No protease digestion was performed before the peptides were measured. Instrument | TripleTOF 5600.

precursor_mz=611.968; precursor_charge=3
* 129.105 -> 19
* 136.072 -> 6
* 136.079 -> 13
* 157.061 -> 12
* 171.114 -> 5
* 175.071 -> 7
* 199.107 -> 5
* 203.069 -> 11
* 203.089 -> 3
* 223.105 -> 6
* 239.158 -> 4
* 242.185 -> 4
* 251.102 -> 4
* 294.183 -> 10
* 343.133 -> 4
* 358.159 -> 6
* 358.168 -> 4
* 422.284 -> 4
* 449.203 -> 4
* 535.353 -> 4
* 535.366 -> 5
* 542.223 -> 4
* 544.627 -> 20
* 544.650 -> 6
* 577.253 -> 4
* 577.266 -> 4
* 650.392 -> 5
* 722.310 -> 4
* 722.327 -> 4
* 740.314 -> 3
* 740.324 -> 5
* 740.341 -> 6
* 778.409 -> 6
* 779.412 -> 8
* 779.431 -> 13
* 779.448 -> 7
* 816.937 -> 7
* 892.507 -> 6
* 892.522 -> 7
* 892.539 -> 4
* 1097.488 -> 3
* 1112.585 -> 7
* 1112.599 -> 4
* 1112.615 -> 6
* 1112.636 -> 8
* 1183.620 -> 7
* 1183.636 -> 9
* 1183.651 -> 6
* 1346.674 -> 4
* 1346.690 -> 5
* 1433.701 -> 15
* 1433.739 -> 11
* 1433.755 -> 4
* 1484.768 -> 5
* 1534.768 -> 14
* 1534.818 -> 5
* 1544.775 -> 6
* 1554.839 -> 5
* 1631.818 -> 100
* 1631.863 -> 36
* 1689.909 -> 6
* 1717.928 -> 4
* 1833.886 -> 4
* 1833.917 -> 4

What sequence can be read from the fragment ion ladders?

For the precursor at m/z 611.968 in charge state 3+, the neutral mass is 1832.882 Da.

Take water plus a proton (19.018) as the start and read the y series from the C-terminus:
y2 294.183: +275.165 = a mass that would fit F + K
y3 422.284: +128.101 = K
y4 535.366: +113.082 = L/I
y5 650.392: +115.026 = D
y6 779.431: +129.039 = E
y7 892.507: +113.076 = L/I
y9 1112.599: +220.092 = a mass that would fit G + Y
y10 1183.636: +71.037 = A
y11 1346.690: +163.054 = Y
y12 1433.739: +87.049 = S
y13 1534.768: +101.029 = T
y14 1631.818: +97.050 = P
Last y -> MH+ (whole peptide): 202.07 = a mass that would fit A + M, or C + V, or D + S

b ions in order from the N-terminus, measured from a proton (1.007):
b2 203.069: +202.062 = a mass that would fit A + M, or C + V, or D + S
b ion 722.310: +519.241 = a gap, left open

Combined: [202.062 Da]PTSYA[220.092 Da]LEDLK[275.165 Da]. These steps give only the mass of each gap. L is written for L/I.

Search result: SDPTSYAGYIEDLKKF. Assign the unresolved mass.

- SD: calculated 202.059, observed 202.062
- GY: calculated 220.085, observed 220.092
- KF: calculated 275.163, observed 275.165
Its calculated mass is 1832.883 Da, and the precursor gives 1832.882.

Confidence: 0.99
Annotated peaks:
- a2, 175.071
- b2, 203.069
- y2, 294.183
- internal IED, 358.159
- y3, 422.284
- internal PTSY, 449.203
- y4, 535.366
- internal PTSYAG, 577.266
- y5, 650.392
- b7, 722.310
- y6, 779.431
- y7, 892.507
- y9, 1112.599
- y10, 1183.636
- y11, 1346.690
- y12, 1433.739
- y13, 1534.768
- y14, 1631.818
- precursor, 1833.886